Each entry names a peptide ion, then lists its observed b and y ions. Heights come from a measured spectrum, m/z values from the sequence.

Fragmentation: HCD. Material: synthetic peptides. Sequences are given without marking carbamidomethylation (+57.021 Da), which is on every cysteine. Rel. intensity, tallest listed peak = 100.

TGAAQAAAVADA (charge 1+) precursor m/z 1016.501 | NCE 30
230.114 13 b3
301.151 27 b4
429.209 54 b5
500.246 73 b6
571.283 100 b7
642.321 97 b8
741.389 52 b9
812.426 14 b10

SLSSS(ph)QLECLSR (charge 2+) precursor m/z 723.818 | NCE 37
175.119 48 y1
201.123 66 b2
262.151 36 y2
288.155 17 b3
375.235 22 y3
535.266 76 y4
664.308 100 y5
777.392 75 y6
905.451 20 y7

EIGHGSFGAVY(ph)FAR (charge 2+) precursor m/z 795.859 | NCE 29
175.119 21 y1
246.156 4 y2
393.224 11 y3
437.214 22 b4
494.236 15 b5
581.268 12 b6
636.254 18 y4
646.285 52 y11^2
674.795 69 y12^2
731.337 11 y13^2
735.323 22 y5
806.360 13 y6
863.381 51 y7
1010.450 37 y8
1097.482 36 y9
1154.503 100 y10
1348.583 6 y12

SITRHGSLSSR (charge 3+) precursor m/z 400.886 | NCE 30
175.119 11 y1
201.123 6 b2
262.151 3 y2
298.169 3 b5^2
326.680 4 b6^2
349.183 12 y3
370.196 4 b7^2
372.193 6 y7^2
450.244 4 y8^2
458.272 4 b4
462.267 6 y4
500.768 100 y9^2
549.299 6 y5
557.310 8 y10^2
595.331 1 b5
606.321 11 y6
652.353 1 b6
739.385 2 b7
743.379 6 y7

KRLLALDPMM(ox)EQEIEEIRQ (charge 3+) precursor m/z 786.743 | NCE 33
147.076 28 y1
285.203 3 b2
303.178 14 y2
348.250 3 b6^2
405.763 11 b7^2
416.262 21 y3
454.290 8 b8^2
511.371 5 b4
519.810 9 b9^2
545.304 16 y4
582.409 8 b5
593.328 7 b10^2
657.849 6 b11^2
674.347 39 y5
695.493 14 b6
721.878 5 b12^2
774.855 9 y12^2
787.431 100 y6
810.520 78 b7
916.473 24 y7
1028.526 3 b17^2
1038.613 7 b9
1044.532 13 y8
1173.575 13 y9
1320.610 2 y10

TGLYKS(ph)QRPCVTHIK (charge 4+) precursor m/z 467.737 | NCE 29
147.113 100 y1
159.076 98 b2
260.197 38 y2
272.160 19 b3
397.256 10 y3
427.731 18 y7^2
478.574 10 y11^3
498.303 27 y4
505.782 11 y8^2
532.929 58 y12^3
569.811 43 y9^2
570.623 39 y13^3
589.631 87 y14^3
653.310 28 y10^2
717.358 11 y11^2
798.889 14 y12^2
854.455 21 y7

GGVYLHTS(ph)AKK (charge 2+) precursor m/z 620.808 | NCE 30
147.113 100 y1
214.119 68 b3
275.208 12 y2
346.245 14 y3
377.182 52 b4
432.721 10 y7^2
490.266 32 b5
513.243 9 y4
514.252 40 y8^2
563.786 16 y9^2
614.291 16 y5
627.325 55 b6
728.373 15 b7
751.350 70 y6
864.434 27 y7
1027.497 31 y8
1094.503 13 b10

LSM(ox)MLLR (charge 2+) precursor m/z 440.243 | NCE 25
175.119 12 y1
201.123 36 b2
288.203 12 y2
340.185 41 y5^2
348.159 3 b3
383.701 25 y6^2
401.287 19 y3
479.199 4 b4
532.328 24 y4
592.283 3 b5
679.363 70 y5
766.395 100 y6